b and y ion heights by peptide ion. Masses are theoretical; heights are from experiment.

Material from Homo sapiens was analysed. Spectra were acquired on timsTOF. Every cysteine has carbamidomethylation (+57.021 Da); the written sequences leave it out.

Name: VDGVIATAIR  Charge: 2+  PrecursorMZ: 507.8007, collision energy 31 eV
272.12=177 b3
288.20=358 y2
371.19=373 b4
460.29=494 y4
484.28=283 b5
531.32=999 y5
555.31=290 b6
743.48=170 y7

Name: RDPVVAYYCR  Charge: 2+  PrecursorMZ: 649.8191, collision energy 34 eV
272.14=912 b2
468.26=970 b4
498.21=999 y3
567.32=709 b5
732.31=376 y5
801.43=912 b7
831.38=825 y6
964.49=391 b8
1027.50=463 y8

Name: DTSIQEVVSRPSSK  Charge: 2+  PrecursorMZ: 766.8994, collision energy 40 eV
417.20=429 b4
418.23=363 y4
574.33=454 y5
661.36=446 y6
674.30=867 b6
760.43=999 y7
859.50=429 y8
988.54=173 y9
1116.60=694 y10

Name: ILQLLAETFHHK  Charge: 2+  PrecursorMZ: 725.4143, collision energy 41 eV
284.17=631 y2
355.23=754 b3
421.23=999 y3
468.32=565 b4
568.30=556 y4
581.40=575 b5
652.44=650 b6
669.35=565 y5
781.48=415 b7
798.39=443 y6
869.43=537 y7
982.51=782 y8
1095.59=481 y9
1223.65=207 y10
1336.74=386 y11

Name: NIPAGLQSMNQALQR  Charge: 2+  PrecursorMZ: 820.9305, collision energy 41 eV
228.13=468 b2
487.30=999 y4
615.36=452 y5
781.42=539 b8
860.44=325 y7
947.47=357 y8
1075.53=428 y9
1188.62=159 y10
1245.64=270 y11
1413.73=516 y13

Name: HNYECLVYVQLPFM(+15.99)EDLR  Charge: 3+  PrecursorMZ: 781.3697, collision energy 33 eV
462.22=701 y7²⁺
518.76=258 y8²⁺
532.27=814 y4
589.77=653 b9²⁺
704.25=169 b5
710.34=637 b11²⁺
817.33=282 b6
826.38=242 y6
916.40=411 b7
923.43=999 y7
1036.51=177 y8
1079.46=524 b8
1306.59=185 b10

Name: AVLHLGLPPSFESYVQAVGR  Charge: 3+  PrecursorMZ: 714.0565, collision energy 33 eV
401.25=894 b8²⁺
402.25=802 y4
530.30=907 y5
534.34=315 b5
591.36=855 b6
629.37=683 y6
704.45=999 b7
792.44=789 y7
801.50=631 b8
879.47=644 y8
985.58=605 b10
1008.51=618 y9

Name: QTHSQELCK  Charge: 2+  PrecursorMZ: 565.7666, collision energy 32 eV
307.14=898 y2
420.23=812 y3
454.20=421 b4
549.27=804 y4
677.33=180 y5
711.31=507 b6
764.36=656 y6
824.39=999 b7
901.42=203 y7
984.42=328 b8
1002.47=648 y8